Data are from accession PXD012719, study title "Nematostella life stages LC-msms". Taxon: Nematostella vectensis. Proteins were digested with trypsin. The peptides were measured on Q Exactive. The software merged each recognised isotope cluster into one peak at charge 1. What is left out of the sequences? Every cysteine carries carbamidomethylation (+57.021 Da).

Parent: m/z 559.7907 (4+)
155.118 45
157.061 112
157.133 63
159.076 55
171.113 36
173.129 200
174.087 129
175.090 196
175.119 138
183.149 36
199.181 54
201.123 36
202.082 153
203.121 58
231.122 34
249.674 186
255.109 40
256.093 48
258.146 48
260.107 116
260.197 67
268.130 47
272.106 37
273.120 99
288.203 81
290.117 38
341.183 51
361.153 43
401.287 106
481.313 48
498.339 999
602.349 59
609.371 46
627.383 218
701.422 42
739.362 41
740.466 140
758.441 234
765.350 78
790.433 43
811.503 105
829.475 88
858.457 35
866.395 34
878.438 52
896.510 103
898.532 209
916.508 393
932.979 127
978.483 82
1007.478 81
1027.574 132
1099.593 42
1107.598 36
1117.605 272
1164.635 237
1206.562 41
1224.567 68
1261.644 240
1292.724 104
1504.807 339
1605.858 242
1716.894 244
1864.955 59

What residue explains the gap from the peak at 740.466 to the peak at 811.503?
Gap of 71.037 observed, consistent with residue mass 71.037 for alanine (A).

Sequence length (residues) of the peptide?
The peptide is 20 residues long.

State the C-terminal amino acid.
Arginine [R].

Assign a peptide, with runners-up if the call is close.
NSAVMQTPDKHESALEPLLR
Estimated confidence: secure
Other possibilities: none

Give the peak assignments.
- 159.08: internal-SA
- 171.11: internal-AV
- 174.09: a2
- 175.12: y1
- 202.08: b2
- 249.67: y4++
- 255.11: b3-H2O
- 256.09: b3-NH3
- 258.15: internal-SAV
- 260.11: internal-MQ
- 273.12: b3
- 288.20: y2
- 341.18: internal-PDK
- 361.15: internal-MQT
- 401.29: y3
- 481.31: y4-NH3
- 498.34: y4
- 609.37: y5-H2O
- 627.38: y5
- 740.47: y6
- 811.50: y7
- 858.46: y15-H2O++
- 898.53: y8
- 932.98: y16++
- 1027.57: y9
- 1164.64: y10
- 1292.72: y11
- 1504.81: y13
- 1605.86: y14
- 1716.89: y15-NH3
- 1864.96: y16

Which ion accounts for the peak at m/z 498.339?
m/z 498.339 is y4: the last 4 residues (PLLR), charge 1+.

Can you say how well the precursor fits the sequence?
The theoretical value, m/z 559.7902, yields a relative error of +0.9 ppm.

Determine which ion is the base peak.
Assignment for m/z 498.339: y4, i.e. the last 4 residues (PLLR), charge 1+.

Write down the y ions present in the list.
y1, y2, y3, y4, y5, y6, y7, y8, y9, y10, y11, y13, y14 and y16.